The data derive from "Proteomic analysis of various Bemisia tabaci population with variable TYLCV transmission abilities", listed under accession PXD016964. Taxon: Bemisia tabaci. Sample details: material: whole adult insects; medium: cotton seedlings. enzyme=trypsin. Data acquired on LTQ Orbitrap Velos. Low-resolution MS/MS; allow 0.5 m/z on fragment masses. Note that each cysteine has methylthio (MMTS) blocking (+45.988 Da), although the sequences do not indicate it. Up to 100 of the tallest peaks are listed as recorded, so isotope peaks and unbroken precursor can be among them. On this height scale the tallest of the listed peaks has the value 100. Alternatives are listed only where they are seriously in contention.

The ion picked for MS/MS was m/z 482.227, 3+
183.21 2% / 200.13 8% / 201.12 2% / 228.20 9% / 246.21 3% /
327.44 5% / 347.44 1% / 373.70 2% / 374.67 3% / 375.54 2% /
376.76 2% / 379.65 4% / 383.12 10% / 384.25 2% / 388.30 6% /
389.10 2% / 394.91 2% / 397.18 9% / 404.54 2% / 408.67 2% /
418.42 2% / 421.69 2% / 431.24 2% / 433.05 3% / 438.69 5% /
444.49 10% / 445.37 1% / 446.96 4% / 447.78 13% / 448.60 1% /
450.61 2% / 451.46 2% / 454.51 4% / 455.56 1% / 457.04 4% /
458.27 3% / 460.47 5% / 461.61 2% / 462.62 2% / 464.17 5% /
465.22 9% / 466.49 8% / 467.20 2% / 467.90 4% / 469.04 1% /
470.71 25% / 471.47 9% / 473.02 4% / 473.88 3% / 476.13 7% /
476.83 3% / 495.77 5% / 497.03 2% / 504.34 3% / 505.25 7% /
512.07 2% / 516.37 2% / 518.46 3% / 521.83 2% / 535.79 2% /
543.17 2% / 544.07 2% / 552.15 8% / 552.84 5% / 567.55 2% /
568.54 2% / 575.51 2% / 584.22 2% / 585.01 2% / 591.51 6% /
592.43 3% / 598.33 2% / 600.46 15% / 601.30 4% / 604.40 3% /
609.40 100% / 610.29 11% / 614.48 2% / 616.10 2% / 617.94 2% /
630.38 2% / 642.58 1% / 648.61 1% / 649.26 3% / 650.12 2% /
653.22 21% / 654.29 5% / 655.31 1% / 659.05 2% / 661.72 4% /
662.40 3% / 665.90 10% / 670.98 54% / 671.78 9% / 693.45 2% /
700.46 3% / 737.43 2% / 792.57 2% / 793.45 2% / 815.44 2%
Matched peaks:
200.13,a2
228.20,b2 or y2-H2O
246.21,y2
397.18,b7^2
444.49,y11^3
495.77,y8^2
504.34,y4
552.15,y9^2
600.46,b10^2 or y10-H2O^2
609.40,y10^2
653.22,y5
654.29,y5 iso1
665.90,y11^2
Match: NLNLHTVCEEAR
Probability correct: 99%
Modifications: only the fixed ones | Elemental formula: C58H97N19O20S2 | Theoretical neutral mass: 1443.6599 Da | Backbone bonds with an ion: 7 of 11 | Protein match: Lipoyl synthase, mitochondrial (BEMITA_LOCUS5952, A0A9P0AB51) | Organism: Bemisia tabaci | Neutral mass: 1443.659 Da | Residues whose order the peaks leave open: H5-V7, A11-R12